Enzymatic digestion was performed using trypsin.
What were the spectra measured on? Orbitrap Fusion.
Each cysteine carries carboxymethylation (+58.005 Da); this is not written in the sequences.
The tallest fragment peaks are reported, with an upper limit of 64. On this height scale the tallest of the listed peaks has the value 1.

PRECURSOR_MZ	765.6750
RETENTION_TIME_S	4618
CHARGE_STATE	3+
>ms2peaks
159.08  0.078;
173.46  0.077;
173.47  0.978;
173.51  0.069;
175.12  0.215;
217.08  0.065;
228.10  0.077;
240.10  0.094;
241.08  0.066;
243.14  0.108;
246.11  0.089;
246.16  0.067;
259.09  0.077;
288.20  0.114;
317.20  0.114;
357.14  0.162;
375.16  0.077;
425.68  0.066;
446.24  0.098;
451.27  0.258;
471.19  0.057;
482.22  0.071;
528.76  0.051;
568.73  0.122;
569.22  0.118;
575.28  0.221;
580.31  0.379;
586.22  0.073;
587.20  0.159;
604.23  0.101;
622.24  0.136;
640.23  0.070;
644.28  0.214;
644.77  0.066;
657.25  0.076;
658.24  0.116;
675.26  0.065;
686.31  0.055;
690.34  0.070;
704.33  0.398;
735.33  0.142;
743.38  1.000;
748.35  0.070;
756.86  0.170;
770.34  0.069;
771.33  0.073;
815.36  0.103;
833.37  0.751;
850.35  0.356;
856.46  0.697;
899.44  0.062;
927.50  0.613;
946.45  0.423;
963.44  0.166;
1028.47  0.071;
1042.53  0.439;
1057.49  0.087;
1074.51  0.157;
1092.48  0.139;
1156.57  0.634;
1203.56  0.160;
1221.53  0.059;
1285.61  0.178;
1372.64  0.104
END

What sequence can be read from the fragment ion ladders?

Converting the precursor at m/z 765.6750 (3+) to neutral mass gives 2294.003 Da.

In the y series, reading runs from the C-terminus and begins at water plus a proton (19.018):
y1 175.12: +156.10 = R
y2 246.16: +71.04 = A
y3 317.20: +71.04 = A
y4 446.24: +129.04 = E
y5 575.28: +129.04 = E
y6 704.33: +129.05 = E
y7 833.37: +129.04 = E
y8 946.45: +113.08 = L/I
y9 1074.51: +128.06 = Q
y10 1203.56: +129.05 = E
The gap from the last y ion to the whole peptide (MH+) is 1091.45, which corresponds to residues left unassigned

With a proton (1.007) as the starting point, the b ladder from the N-terminus reads:
b(n) 622.24: +621.23 = residues left unassigned
b(n) 735.33: +113.09 = L/I
b(n) 850.35: +115.02 = D
b(n) 963.44: +113.09 = L/I
b(n) 1092.48: +129.04 = E
b(n) 1221.53: +129.05 = E

These steps get as far as <gap 621.23>LDLEEQLEEEEAAR, leaving the gaps open. Leu and Ile weigh the same, so both are written L.

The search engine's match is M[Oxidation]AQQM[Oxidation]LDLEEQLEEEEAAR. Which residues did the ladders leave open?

621.23: M[Oxidation]AQQM[Oxidation], 621.225 by calculation
Total: 2294.004 Da calculated, 2294.003 Da from the precursor.

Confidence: almost certain
Marked peaks:
175.12	y1
246.16	y2
317.20	y3
446.24	y4
575.28	y5
704.33	y6
833.37	y7
946.45	y8
1074.51	y9
1203.56	y10
622.24	b5
735.33	b6
850.35	b7
963.44	b8
1092.48	b9
1221.53	b10
686.31	y6-H2O
815.36	y7-H2O
1057.49	y9-NH3
528.76	y9-H2O^2
604.23	b5-H2O
899.44	b8-CH4SO
Apparently also in the isolation window: TGSENDALYEYLR, 2+, precursor 765.86. Ions: b2 159.08, b3 246.11, y2 288.20, b4 375.16, y3 451.27, y4 580.31, b7 675.26, y5 743.38, y6 856.46, y7 927.50, y8 1042.53, y9 1156.57, y10 1285.61, y11 1372.64